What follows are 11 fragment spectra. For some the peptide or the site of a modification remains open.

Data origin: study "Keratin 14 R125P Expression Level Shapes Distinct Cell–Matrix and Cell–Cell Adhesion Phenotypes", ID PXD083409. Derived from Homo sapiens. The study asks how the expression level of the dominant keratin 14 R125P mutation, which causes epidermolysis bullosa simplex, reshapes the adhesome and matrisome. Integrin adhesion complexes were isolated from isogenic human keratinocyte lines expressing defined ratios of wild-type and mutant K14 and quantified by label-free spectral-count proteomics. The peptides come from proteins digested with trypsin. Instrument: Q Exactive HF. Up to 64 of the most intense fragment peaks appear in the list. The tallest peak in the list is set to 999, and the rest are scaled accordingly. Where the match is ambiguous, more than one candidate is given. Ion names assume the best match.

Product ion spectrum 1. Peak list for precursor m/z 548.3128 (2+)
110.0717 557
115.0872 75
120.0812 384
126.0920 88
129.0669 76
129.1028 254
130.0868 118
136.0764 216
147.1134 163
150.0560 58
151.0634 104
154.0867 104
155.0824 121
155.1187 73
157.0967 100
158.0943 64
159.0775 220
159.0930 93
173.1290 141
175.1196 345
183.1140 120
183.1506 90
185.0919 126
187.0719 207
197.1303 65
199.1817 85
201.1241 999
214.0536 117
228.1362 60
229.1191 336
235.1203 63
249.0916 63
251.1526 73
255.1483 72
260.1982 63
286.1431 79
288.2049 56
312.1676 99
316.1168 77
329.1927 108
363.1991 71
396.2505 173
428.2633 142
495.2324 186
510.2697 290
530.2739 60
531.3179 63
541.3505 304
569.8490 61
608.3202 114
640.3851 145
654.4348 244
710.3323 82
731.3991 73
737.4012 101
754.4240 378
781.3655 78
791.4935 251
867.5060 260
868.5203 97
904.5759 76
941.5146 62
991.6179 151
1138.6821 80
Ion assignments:
y1 +K 147.1134
y2 +L 260.1982
y5 +NH[Oxidation]I 640.3851
y6 +N 754.4240
y7 +L 867.5060
b2 +DL 229.1191
y1-H2O 129.1028
y1-NH3 130.0868
y6-NH3 737.4012
a2 201.1241
internal-LNNH[Oxidation] 495.2324
imm H 110.0717
Rank 1: DLLNNH[Oxidation]ILK (confidence 70%)
Neutral mass: 1094.611 Da

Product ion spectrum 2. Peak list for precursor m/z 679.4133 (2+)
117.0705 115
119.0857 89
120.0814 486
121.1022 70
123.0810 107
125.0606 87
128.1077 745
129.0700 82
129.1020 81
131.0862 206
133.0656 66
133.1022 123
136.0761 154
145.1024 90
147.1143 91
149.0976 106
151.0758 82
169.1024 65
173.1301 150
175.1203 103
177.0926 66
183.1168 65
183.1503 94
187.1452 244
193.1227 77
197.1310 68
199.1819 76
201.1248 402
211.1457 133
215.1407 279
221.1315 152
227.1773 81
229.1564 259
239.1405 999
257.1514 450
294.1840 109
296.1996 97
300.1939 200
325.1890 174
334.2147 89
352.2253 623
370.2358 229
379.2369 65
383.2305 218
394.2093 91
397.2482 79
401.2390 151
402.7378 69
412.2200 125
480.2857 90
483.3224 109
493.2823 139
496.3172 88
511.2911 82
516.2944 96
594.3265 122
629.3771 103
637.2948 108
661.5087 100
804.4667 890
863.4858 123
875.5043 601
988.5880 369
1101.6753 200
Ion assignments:
y1 +K 147.1143
y2 +F 294.1840
y4 +SV 480.2857
y5 +N 594.3265
y7 +PL 804.4667
y7^2 402.7378
y8 +A 875.5043
y9 +L 988.5880
y10 +L 1101.6753
b2 +[Acetyl]-LT 257.1514
b3 +L 370.2358
b4 +L 483.3224
y1-H2O 129.1020
b2-H2O 239.1405
b3-H2O 352.2253
a1 128.1077
a2 229.1564
internal-PL-CO 183.1503
internal-TL-CO 187.1452
internal-TL-H2O 197.1310
internal-LL-CO 199.1819
internal-PL 211.1457
internal-TL 215.1407
internal-LL 227.1773
internal-PLN 325.1890
internal-PLNS 412.2200
internal-PLNSV 511.2911
imm F 120.0814
Rank 1: [Acetyl]-LTLLAPLNSVFK (confidence 75%)
Neutral mass: 1356.812 Da

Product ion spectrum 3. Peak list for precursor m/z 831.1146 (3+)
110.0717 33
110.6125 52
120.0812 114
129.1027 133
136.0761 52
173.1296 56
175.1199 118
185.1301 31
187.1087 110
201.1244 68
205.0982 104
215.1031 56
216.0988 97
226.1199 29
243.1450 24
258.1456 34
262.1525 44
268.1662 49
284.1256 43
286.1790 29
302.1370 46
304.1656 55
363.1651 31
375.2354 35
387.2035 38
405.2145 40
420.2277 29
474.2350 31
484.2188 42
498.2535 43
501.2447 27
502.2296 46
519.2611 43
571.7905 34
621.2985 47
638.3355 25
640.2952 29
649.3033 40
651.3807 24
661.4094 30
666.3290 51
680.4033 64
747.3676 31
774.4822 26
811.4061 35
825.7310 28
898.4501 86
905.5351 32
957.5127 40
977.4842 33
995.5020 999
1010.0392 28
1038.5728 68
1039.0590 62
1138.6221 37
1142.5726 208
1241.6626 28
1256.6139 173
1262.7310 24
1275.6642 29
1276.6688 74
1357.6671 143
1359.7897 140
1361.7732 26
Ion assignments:
y1 +R 175.1199
y4 +GST 420.2277
y6 +LK 661.4094
y7 +L 774.4822
y8 +M 905.5351
y11 +PFL 1262.7310
y12 +P 1359.7897
y12^2 680.4033
y18^2 1010.0392
y19^2 +G 1038.5728
y21^2 +SL 1138.6221
b2 +DV 215.1031
b3 +S 302.1370
b3-H2O 284.1256
a2 187.1087
internal-SLG 258.1456
imm F 120.0812
Rank 1: DVSLGGC[Carbamidomethyl]SLNKPPFLMLLKGSTR via the M+1 peak (confidence 99%)
Calculated monoisotopic mass: 2489.3134 Da; Intensity explained: 22%; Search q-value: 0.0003; Neutral mass: 2490.322 Da (M+1 peak)

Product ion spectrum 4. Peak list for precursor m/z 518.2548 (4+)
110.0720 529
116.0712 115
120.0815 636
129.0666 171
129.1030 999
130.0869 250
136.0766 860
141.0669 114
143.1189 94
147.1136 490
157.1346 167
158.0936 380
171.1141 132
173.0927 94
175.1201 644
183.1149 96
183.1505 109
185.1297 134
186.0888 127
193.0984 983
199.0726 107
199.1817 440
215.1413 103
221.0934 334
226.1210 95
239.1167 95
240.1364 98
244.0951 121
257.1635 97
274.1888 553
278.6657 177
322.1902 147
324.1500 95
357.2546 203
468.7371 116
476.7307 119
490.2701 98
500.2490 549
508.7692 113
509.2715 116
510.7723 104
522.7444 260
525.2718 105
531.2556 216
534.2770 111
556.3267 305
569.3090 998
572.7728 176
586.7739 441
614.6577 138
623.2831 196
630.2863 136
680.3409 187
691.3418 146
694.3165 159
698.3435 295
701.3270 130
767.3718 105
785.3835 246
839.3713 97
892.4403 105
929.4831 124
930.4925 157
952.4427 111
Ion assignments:
y1 +R 175.1201
y2 +V 274.1888
y5 +PS[Dehydrated]E 569.3090
y7 +SE 785.3835
b2 +GY 221.0934
b6 691.3418
b9^2 +THD 522.7444
b10^2 +Q 586.7739
y1-NH3 158.0936
y2-NH3 257.1635
y6-H2O 680.3409
y7-H2O 767.3718
a2 193.0984
internal-S[Dehydrated]E 199.0726
internal-TH 239.1167
internal-DQ 244.0951
imm H 110.0720
imm Y 136.0766
Rank 1: GYLNKDTHDQLSEPS[Dehydrated]EVR (confidence 55%); else GYLNKDTHDQLSEPSE[Dehydrated]VR (confidence 30%)
Same sequence; the site is what is uncertain.
Neutral mass: 2068.990 Da

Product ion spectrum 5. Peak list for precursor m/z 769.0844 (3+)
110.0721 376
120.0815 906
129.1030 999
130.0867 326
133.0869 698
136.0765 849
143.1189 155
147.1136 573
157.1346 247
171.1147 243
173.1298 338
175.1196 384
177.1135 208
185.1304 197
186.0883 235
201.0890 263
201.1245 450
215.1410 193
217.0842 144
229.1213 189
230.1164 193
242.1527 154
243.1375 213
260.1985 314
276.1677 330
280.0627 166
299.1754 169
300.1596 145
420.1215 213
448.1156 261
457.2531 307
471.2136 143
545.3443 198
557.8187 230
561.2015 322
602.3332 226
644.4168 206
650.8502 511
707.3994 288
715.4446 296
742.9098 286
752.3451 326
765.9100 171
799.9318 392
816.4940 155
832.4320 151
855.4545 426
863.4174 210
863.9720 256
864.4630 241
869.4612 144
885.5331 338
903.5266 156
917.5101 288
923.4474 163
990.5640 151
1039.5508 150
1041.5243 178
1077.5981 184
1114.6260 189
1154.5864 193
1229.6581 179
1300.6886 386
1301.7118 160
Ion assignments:
y1 +R 175.1196
y5 545.3443
y6 +V 644.4168
y7 +A 715.4446
y8 +T 816.4940
y9 +S 903.5266
y10 +S 990.5640
y11 +S 1077.5981
y21^2 1039.5508
y9-H2O 885.5331
b10-NH3 1041.5243
Rank 1: VKIEVN[Deamidated]ESGTVASSSTAVIVSAR (confidence 65%); else VKIEVNESGTVASSSTAVIVSAR via the M+1 peak (confidence 15%)
Deamidation and a 13C precursor both add about 1 Da.
Neutral mass: 2304.231 Da

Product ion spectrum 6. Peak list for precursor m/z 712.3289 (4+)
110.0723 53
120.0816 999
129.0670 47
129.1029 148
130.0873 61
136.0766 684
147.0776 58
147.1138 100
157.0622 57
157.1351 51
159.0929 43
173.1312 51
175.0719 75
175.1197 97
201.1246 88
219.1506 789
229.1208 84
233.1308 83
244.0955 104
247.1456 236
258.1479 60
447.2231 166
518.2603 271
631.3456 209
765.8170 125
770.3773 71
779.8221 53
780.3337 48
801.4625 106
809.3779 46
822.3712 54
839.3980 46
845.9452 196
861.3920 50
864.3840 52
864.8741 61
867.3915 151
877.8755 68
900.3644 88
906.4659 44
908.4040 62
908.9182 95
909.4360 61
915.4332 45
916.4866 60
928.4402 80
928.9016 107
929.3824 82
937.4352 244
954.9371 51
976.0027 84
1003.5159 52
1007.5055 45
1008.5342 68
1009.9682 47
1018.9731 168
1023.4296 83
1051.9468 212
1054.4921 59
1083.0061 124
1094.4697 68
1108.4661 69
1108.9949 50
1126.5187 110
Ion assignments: no ion series assigned
Rank 1: no confident match
Neutral mass: 2845.286 Da

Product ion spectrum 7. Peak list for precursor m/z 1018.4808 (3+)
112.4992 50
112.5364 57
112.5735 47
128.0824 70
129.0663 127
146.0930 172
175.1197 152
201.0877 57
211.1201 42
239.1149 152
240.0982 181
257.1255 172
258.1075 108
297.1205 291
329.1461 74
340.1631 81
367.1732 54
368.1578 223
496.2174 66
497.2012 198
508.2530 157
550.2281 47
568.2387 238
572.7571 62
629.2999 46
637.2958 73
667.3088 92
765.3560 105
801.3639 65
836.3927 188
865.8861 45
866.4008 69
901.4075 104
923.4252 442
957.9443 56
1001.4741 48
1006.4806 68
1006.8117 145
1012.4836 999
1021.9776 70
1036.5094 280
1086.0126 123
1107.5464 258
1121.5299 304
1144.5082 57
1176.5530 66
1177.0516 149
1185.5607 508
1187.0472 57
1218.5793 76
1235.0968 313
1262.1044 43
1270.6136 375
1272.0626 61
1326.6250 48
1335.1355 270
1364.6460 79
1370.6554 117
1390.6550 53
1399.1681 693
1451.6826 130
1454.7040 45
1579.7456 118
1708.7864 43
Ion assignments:
y1 +R 175.1197
y4 +GFE 508.2530
y5 +E 637.2958
y6 +Q 765.3560
y7 +A 836.3927
y8 +S 923.4252
y9 +L 1036.5094
y10 +A 1107.5464
y12 +EQ 1364.6460
y13 +S 1451.6826
y15 +GA 1579.7456
y16^2 +E[Cation:Na] 865.8861
y17^2 +A 901.4075
y18^2 +L 957.9443
y19^2 +Q 1021.9776
y20^2 +Q 1086.0126
y21^2 +A 1121.5299
y22^2 +Q 1185.5607
y23^2 +V 1235.0968
y24^2 +A 1270.6136
y25^2 +E 1335.1355
y26^2 +A 1370.6554
y27^2 +G 1399.1681
b2 +QQ 257.1255
y11-NH3 1218.5793
y22-H2O^2 1176.5530
y22-NH3^2 1177.0516
y24-NH3^2 1262.1044
y25-NH3^2 1326.6250
y27-NH3^2 1390.6550
b2-H2O 239.1149
b2-NH3 240.0982
b3-NH3 297.1205
b4-H2O 367.1732
b4-NH3 368.1578
b5-H2O 496.2174
b5-NH3 497.2012
b6-NH3 568.2387
b7-NH3 667.3088
b9-NH3 866.4008
prec-H2O^3 1012.4836
internal-GA 129.0663
internal-AE 201.0877
internal-EQ 258.1075
internal-EQA 329.1461
Rank 1: QQGAEAVQAQQLAEGASEQALSAQEGFER + a sodium ion in place of a proton (+21.982 Da) (site open) (confidence 90%)
Neutral mass: 3052.421 Da

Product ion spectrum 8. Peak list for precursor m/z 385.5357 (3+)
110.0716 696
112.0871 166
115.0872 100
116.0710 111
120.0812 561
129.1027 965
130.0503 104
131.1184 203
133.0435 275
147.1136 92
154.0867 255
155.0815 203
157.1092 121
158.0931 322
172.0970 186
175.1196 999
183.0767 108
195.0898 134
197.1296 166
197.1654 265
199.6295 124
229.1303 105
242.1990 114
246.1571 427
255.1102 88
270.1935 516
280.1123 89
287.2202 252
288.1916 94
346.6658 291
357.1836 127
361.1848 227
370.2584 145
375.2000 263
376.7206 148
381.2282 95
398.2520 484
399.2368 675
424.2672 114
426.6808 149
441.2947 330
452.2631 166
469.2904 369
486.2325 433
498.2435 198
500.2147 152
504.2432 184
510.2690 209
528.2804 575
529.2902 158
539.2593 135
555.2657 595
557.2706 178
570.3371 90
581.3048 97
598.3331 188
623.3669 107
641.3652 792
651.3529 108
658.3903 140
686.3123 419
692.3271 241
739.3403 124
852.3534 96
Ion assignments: no ion series assigned
Rank 1: no peptide assigned
Neutral mass: 1153.585 Da

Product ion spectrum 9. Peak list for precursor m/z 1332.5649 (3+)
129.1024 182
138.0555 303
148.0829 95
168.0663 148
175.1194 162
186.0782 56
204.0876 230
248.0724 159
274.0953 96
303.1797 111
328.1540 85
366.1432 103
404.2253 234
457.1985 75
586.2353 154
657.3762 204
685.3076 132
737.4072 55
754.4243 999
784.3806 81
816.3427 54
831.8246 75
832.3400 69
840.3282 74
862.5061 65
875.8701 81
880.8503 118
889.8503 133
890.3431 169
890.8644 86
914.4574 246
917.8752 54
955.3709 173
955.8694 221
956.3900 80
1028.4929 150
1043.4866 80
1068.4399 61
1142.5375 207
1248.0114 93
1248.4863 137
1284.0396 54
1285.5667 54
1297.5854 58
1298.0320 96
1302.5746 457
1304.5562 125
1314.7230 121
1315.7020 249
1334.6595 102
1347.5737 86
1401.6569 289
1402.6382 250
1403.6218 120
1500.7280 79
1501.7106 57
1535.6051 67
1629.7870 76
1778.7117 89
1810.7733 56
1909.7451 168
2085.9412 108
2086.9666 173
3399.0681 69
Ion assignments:
y1 +R 175.1194
y3 +GA 303.1797
y4 +T 404.2253
y7 +PGV 657.3762
y8 +P 754.4243
y9 +C[Carbamidomethyl] 914.4574
y10 +N 1028.4929
y11 +N 1142.5375
y12 +C[Carbamidomethyl] 1302.5746
y13 +V 1401.6569
y14 +V 1500.7280
y15 +E 1629.7870
y19 2085.9412
y19^2 1043.4866
b2 +SC[Carbamidomethyl] 248.0724
b7 890.3431
b14^2 840.3282
b15 +V 1778.7117
b15^2 889.8503
b16 +M 1909.7451
b16^2 955.3709
b18^2 +PE 1068.4399
b21^2 +TEE 1248.0114
y8-NH3 737.4072
y12-NH3 1285.5667
b15-H2O^2 880.8503
internal-PET 328.1540
internal-PETE 457.1985
internal-PETEE 586.2353
internal-PETEEV 685.3076
b16^2 M+1 955.8694
Rank 1: SC[Carbamidomethyl]KPC[Carbamidomethyl]PC[Carbamidomethyl]HNGFSC[Carbamidomethyl]SVMPETEEVVC[Carbamidomethyl]NNC[Carbamidomethyl]PPGVTGAR via the M+1 peak (confidence 90%)
Calculated monoisotopic mass: 3993.6453 Da; Intensity explained: 60%; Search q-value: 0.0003; Neutral mass: 3994.673 Da (M+1 peak)

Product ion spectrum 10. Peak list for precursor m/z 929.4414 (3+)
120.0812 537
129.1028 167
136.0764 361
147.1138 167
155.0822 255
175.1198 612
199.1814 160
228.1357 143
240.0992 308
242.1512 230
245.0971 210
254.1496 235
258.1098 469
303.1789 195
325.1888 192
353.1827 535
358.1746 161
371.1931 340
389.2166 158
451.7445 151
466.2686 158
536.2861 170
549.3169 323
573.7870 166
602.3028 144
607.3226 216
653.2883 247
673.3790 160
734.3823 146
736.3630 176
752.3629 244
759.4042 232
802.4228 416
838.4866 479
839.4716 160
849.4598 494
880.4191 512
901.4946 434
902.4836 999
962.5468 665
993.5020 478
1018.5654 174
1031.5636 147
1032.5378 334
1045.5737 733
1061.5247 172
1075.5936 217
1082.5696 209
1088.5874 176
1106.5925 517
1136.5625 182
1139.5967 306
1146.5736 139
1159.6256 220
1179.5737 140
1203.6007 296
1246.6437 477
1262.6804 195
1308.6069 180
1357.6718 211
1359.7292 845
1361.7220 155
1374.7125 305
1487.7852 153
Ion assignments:
y1 +R 175.1198
y10 1146.5736
y10^2 573.7870
y11 +G 1203.6007
y11^2 602.3028
b5 673.3790
b6 +E 802.4228
b7 +V 901.4946
b8 +M 1032.5378
b9 +M[Oxidation] 1179.5737
b10 +E 1308.6069
imm F 120.0812
Rank 1: RFQLQEVMM[Oxidation]EFQGPMPAGM[Dioxidation]LIER (confidence 20%); else RFQLQEVMM[Oxidation]EFQGPM[Dioxidation]PAGMLIER (confidence 15%)
Same sequence; the site is what is uncertain.
Neutral mass: 2785.302 Da

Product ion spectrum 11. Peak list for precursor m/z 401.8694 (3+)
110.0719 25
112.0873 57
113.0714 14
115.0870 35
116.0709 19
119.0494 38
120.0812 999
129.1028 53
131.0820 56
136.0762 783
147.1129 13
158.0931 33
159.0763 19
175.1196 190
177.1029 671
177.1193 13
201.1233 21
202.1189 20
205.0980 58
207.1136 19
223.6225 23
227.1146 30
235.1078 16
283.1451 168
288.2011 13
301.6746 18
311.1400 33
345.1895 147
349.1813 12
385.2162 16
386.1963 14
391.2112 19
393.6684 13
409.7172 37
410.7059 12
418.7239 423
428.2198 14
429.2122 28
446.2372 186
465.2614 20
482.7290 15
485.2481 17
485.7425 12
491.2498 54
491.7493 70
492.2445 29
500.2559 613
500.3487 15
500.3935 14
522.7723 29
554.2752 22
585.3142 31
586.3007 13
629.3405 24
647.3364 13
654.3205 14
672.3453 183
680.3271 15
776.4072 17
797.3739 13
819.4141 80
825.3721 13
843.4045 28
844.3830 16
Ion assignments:
y1 +R 175.1196
y4 +P[Oxidation]AS 446.2372
y4^2 223.6225
y5^2 +R 301.6746
y6^2 +S 345.1895
y7^2 +F 418.7239
y8^2 +Y 500.2559
b2 +GF 205.0980
y1-NH3 158.0931
y4-NH3 429.2122
y5-NH3 585.3142
y6-NH3 672.3453
y7-NH3 819.4141
y7-H2O^2 409.7172
y8-H2O^2 491.2498
a2 177.1029
internal-AS-CO 131.0820
internal-AS 159.0763
internal-FS-CO 207.1136
internal-FS 235.1078
internal-FY-CO 283.1451
internal-FY 311.1400
internal-FSR 391.2112
internal-YFSR 554.2752
imm R-NH3 112.0873
imm F 120.0812
imm Y 136.0762
Rank 1: GFYFSRP[Oxidation]ASR (confidence 70%)
Neutral mass: 1202.586 Da